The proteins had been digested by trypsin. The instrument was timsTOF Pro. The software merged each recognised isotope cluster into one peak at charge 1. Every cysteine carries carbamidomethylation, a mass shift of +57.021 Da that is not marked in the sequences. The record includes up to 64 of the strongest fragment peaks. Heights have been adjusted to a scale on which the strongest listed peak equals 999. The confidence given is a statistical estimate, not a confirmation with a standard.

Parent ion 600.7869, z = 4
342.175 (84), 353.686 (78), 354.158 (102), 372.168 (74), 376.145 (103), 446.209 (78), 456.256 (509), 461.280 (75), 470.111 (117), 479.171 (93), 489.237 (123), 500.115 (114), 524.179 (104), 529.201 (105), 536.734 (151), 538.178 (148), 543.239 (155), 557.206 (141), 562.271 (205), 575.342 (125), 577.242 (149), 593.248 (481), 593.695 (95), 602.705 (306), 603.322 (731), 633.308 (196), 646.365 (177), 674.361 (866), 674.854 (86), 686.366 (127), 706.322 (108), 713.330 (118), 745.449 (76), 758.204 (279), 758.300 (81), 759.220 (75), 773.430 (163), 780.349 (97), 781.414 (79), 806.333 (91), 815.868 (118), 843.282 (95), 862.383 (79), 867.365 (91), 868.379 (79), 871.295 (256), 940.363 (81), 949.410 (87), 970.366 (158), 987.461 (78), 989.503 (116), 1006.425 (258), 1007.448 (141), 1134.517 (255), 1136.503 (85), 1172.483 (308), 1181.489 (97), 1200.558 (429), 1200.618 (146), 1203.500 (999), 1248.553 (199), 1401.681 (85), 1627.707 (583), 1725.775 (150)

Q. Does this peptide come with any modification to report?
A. No.

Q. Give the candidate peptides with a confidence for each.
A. RALDFAVSEYNKGSNDAYHSR (prob. 99%)

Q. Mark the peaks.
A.
m/z 372.17: int AYH
m/z 456.26: b4
m/z 543.24: y14+++
m/z 562.27: y4
m/z 603.32: b5
m/z 633.31: y5
m/z 646.37: a6
m/z 674.36: b6
m/z 706.32: y12++
m/z 773.43: b7
m/z 862.38: y7
m/z 949.41: y8
m/z 989.50: b9
m/z 1006.43: y9
m/z 1134.52: y10
m/z 1627.71: y14

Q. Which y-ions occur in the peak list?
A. y4, y5, y7, y8, y9, y10, y12 and y14.

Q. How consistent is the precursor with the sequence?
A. Using the theoretical m/z of 600.7886, one obtains an error of -2.9 ppm.

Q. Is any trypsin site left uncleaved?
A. Cleavage did not occur after R1 and K12; the total is 2.

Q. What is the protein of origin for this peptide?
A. Cystatin-C (Cst3, P21460), residues 45 to 65.